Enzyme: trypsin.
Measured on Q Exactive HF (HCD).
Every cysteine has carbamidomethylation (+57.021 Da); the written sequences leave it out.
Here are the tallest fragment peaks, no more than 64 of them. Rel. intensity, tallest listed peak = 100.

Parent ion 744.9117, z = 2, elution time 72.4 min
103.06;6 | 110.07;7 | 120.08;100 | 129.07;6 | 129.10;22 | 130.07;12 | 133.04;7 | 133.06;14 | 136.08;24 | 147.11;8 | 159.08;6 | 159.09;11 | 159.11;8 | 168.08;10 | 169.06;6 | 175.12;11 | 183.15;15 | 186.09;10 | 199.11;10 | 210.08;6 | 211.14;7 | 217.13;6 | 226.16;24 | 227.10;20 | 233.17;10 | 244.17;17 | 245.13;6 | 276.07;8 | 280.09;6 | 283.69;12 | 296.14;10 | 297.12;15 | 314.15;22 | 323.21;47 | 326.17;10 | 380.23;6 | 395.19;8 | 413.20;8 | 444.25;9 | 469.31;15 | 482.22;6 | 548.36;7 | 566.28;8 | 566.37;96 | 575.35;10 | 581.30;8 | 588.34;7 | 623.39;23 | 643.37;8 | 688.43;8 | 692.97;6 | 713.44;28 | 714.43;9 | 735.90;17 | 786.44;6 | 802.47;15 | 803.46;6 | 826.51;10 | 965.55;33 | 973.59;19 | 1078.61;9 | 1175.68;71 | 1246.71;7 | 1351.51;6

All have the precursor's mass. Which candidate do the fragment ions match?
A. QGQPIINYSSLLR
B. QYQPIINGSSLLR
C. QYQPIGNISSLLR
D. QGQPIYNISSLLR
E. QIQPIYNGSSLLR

D

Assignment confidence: confident, 99%
Identified fragments:
y1 +R: 175.12
y5: 575.35
y6 +I: 688.43
y7 +N: 802.47
y8 +Y: 965.55
y9 +I: 1078.61
y10 +P: 1175.68
y10²⁺: 588.34
b2 +QG: 186.09
b3 +Q: 314.15
y11-H2O²⁺: 643.37
b2-H2O: 168.08
b2-NH3: 169.06
b3-H2O: 296.14
b3-NH3: 297.12
p-H2O²⁺: 735.90
imm Y: 136.08